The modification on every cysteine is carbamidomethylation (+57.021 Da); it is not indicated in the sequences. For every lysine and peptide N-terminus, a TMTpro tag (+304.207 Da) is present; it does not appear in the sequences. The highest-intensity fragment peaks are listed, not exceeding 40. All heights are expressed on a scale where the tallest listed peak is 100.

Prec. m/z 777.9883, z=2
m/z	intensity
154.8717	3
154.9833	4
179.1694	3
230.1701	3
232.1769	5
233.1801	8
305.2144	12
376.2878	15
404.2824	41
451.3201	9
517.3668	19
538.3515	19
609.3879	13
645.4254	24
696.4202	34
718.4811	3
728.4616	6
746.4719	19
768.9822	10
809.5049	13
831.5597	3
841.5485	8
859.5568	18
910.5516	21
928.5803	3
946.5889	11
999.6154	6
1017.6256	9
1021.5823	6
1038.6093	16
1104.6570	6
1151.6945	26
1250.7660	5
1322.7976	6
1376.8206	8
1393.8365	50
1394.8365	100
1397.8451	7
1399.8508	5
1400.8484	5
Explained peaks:
  305.2144 intact tag
  376.2878 a1
  404.2824 b1
  451.3201 y1
  517.3668 b2
  538.3515 y2
  609.3879 y3
  645.4254 b3
  696.4202 y4
  718.4811 a4
  728.4616 b4-H2O
  746.4719 b4
  768.9822 precursor-H2O^2
  809.5049 y5
  831.5597 a5
  841.5485 b5-H2O
  859.5568 b5
  910.5516 y6
  928.5803 b6-H2O
  946.5889 b6
  999.6154 b7-H2O
  1017.6256 b7
  1021.5823 y7-NH3
  1038.6093 y7
  1104.6570 b8
  1151.6945 y8
ID: VLQTISASK
Probability: 99%
Other possibilities: -
Calculated mass: 1553.9638 Da
Mass error: -1.1 ppm
Explained intensity: 63%
Bond coverage: 8 of 8
Neutral mass: 1553.962 Da
Termini: one end was not made by the enzyme
Order not fixed by the main ion series: none

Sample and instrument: The sample was prepared from Mus musculus. Experimental condition: extract: streptavidin-enriched biotinylated proteins; fraction: fraction 10. Protease for the digest: trypsin. Method used for fragmentation: HCD.